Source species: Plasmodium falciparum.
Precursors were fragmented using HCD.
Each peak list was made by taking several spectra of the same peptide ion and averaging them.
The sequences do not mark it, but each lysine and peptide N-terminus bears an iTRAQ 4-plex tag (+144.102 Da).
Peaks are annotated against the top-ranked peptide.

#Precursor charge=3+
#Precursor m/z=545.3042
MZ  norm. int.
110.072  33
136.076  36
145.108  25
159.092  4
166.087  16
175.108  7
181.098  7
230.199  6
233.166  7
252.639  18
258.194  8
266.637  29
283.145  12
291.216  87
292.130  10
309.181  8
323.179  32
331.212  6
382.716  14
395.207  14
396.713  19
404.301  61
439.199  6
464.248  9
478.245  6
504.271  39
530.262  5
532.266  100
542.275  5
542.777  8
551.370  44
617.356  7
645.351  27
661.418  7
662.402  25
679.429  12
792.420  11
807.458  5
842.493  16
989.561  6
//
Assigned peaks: 110.072 -> imm. H | 136.076 -> imm. Y | 145.108 -> cleaved tag | 266.637 -> b3(2+) | 291.216 -> y1 | 292.130 -> int YQ | 323.179 -> b4(2+) | 395.207 -> b2 | 396.713 -> b5(2+) | 404.301 -> y2 | 439.199 -> int FYQ | 478.245 -> b6(2+) | 504.271 -> a3 | 532.266 -> b3 | 542.275 -> b7(2+) | 551.370 -> y3 | 617.356 -> a4 | 645.351 -> b4 | 661.418 -> y4-H2O | 662.402 -> y4-NH3 | 679.429 -> y4 | 792.420 -> b5 | 842.493 -> y5 | 989.561 -> y6
First choice: SYHIFYQFLK
Certainty: 0.99
Mods: only the fixed ones
Chemical formula: C76[13C]6H116N16[15N]2O17
Calculated mass: 1632.8908 Da
Share of listed intensity explained: 82%
Backbone bonds with an ion: 8 of 9